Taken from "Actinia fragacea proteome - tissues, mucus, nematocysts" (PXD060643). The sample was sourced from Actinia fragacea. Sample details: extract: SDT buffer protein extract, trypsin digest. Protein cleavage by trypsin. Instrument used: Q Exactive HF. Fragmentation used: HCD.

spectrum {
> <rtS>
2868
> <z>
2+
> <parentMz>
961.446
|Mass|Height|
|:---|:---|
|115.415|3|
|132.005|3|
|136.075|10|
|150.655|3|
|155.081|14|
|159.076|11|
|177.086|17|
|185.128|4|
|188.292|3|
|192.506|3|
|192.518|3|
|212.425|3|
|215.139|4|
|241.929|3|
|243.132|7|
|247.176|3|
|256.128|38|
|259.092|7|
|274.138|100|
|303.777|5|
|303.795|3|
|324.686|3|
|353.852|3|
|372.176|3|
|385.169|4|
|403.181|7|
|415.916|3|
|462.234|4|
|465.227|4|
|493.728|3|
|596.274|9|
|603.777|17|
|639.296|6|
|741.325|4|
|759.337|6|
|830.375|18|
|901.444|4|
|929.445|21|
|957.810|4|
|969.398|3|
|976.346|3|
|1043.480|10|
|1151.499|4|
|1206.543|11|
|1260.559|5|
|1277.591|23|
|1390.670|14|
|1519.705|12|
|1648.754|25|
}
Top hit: HTGSNVYAVNYALEEPGT
Estimated probability: 99%
Calculated monoisotopic mass: 1920.8854 Da
Matched intensity: 87%
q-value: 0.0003
Source protein: Filamin-A-like (LOC116305872, A0A6P8IWE9)
Peptide ends: one end was not made by the enzyme
Fragment ions:
imm(Y)	136.075
internal-PG	155.081
y2-H2O	159.076
y2	177.086
internal-AL	185.128
internal-LE-CO	215.139
internal-LE	243.132
y3-H2O	256.128
internal-EE	259.092
y3	274.138
internal-LEE	372.176
y4-H2O	385.169
y4	403.181
internal-NYAL	462.234
b9++	465.227
b6	596.274
b11++	603.777
b12++	639.296
b7-H2O	741.325
b7	759.337
b8	830.375
a9	901.444
b9	929.445
b10	1043.480
b11	1206.543
b12-NH3	1260.559
b12	1277.591
b13	1390.670
b14	1519.705
b15	1648.754